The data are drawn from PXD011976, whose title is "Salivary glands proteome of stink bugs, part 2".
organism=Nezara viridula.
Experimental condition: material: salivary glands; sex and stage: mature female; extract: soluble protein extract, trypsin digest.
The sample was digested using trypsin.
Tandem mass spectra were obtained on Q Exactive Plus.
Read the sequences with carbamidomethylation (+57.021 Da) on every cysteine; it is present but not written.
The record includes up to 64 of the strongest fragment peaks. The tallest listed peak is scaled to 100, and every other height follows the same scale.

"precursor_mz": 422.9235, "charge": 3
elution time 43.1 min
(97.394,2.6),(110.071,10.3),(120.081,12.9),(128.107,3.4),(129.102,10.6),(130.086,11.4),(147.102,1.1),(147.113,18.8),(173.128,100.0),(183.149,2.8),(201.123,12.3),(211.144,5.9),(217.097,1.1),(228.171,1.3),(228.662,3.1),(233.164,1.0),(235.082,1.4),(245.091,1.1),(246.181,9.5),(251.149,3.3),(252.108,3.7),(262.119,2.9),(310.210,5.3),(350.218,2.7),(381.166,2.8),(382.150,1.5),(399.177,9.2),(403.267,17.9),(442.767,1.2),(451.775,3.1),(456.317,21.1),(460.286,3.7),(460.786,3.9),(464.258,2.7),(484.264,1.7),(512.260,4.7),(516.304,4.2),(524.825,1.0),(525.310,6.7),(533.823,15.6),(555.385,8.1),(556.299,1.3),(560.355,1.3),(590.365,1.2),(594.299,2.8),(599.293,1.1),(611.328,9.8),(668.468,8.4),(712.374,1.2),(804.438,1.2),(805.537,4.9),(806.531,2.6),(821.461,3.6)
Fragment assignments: 110.071 is Imm-H, 120.081 is Imm-F, 129.102 is y1-H2O, 130.086 is y1-NH3, 147.113 is y1, 173.128 is a2, 183.149 is int(PL-CO), 201.123 is b2, 211.144 is int(PL), 228.171 is y2-H2O, 228.662 is y4²⁺, 246.181 is y2, 251.149 is int(HL), 252.108 is int(NH), 262.119 is int(FN), 310.210 is int(LVP), 350.218 is int(HLV), 399.177 is int(FNH), 403.267 is y7²⁺, 451.775 is y8-NH3²⁺, 456.317 is y4, 460.286 is y8²⁺, 460.786 is y8²⁺ 13C, 464.258 is int(NHLV), 512.260 is int(LFNH), 525.310 is y9-NH3²⁺, 533.823 is y9²⁺, 555.385 is y5, 590.365 is y10²⁺, 599.293 is b5, 668.468 is y6, 712.374 is b6
Assignment: SLFNHLVPLVK
Chance of being right: 0.99
Mods: none; Mass error: -0.7 ppm; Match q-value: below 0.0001; Species: Nezara viridula; Precursor neutral mass: 1265.749 Da; Order not fixed by the main ion series: P8-L9